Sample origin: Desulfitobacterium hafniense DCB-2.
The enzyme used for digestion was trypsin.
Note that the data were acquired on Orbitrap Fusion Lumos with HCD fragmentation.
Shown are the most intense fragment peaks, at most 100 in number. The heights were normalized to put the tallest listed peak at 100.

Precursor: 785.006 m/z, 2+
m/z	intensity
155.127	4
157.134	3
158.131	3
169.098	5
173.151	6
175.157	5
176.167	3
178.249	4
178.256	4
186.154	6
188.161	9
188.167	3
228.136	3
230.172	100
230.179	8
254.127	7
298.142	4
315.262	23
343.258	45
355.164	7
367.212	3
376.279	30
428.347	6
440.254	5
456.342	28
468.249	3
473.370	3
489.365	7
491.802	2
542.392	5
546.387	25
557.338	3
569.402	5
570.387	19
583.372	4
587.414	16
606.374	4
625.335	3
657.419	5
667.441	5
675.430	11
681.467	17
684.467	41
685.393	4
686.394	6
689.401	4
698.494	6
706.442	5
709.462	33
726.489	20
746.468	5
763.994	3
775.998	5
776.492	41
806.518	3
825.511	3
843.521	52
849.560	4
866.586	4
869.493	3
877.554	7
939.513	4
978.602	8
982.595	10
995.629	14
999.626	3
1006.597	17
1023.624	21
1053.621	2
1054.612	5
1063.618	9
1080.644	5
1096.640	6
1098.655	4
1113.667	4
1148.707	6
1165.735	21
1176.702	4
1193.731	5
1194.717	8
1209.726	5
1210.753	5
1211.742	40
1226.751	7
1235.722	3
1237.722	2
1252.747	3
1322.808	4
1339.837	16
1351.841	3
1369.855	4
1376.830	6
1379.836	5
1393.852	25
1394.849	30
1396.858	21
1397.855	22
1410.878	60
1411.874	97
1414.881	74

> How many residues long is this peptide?
The peptide is 10 residues long.

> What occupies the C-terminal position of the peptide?
Lysine (K)

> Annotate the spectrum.
376.28 (y1 +K[+229.1629]) | 489.37 (y2 +L) | 546.39 (y3 +G) | 675.43 (y4 +E) | 746.47 (y5 +A) | 843.52 (y6 +P) | 999.63 (y7 +R) | 1113.67 (y8 +N) | 557.34 (y8²⁺) | 1226.75 (y9 +L) | 343.26 (b1 +[+229.1629]-L) | 456.34 (b2 +L) | 570.39 (b3 +N) | 726.49 (b4 +R) | 1023.62 (b7 +PAE) | 1080.64 (b8 +G) | 1193.73 (b9 +L) | 657.42 (y4-H2O) | 825.51 (y6-H2O) | 982.60 (y7-NH3) | 491.80 (y7-NH3²⁺) | 1096.64 (y8-NH3) | 1209.73 (y9-NH3) | 709.46 (b4-NH3) | 806.52 (b5-NH3) | 877.55 (b6-NH3) | 1006.60 (b7-NH3) | 1063.62 (b8-NH3) | 1176.70 (b9-NH3) | 315.26 (a1) | 428.35 (a2) | 542.39 (a3) | 698.49 (a4) | 995.63 (a7) | 1165.74 (a9) | 776.00 (precursor-H2O²⁺) | 776.49 (precursor-NH3²⁺) | 298.14 (int(PAE)) | 355.16 (int(PAEG)) | 468.25 (int(PAEGL)) | 230.17 (whole tag)

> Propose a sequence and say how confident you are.
[+229.1629]-LLNRPAEGLK[+229.1629] (prob. 0.99)

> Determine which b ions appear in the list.
b1, b2, b3, b4, b7, b8 and b9.